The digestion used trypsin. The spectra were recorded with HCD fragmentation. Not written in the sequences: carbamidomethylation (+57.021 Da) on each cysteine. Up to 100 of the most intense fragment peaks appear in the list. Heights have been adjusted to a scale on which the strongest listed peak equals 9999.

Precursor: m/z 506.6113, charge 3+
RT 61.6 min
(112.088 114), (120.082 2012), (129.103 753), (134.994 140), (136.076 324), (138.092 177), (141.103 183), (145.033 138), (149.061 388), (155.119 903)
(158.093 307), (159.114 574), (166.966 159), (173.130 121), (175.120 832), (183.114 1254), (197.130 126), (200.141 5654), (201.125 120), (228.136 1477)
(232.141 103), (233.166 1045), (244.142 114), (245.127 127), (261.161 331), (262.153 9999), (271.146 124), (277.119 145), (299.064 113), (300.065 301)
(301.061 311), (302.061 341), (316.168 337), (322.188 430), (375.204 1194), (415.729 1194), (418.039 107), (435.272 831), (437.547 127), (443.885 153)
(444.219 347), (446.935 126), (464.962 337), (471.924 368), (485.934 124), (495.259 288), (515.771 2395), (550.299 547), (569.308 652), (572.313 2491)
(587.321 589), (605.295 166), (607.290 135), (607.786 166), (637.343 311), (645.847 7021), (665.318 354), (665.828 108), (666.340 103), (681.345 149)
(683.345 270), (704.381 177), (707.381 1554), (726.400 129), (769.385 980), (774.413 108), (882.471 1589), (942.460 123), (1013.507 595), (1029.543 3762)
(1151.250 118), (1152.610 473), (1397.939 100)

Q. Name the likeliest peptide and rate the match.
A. NLFIAESRPLDSR
Probability: 99%

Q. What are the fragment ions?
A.
112.088	immonium R-17
120.082	immonium F
158.093	y1-17
175.120	y1
200.141	a2
228.136	b2
233.166	internal LF-28
244.142	y2-18
245.127	y2-17
261.161	internal LF
262.153	y2
375.204	b3
415.729	y7(2+)
515.771	y9(2+)
569.308	y5-18
572.313	y10(2+)
587.321	y5
645.847	y11(2+)
726.400	y6-17
1013.507	y9-17

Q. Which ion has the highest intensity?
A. The signal at m/z 262.153 is annotated y2: the last 2 residues (SR), charge 1+.

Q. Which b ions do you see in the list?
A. b2 and b3.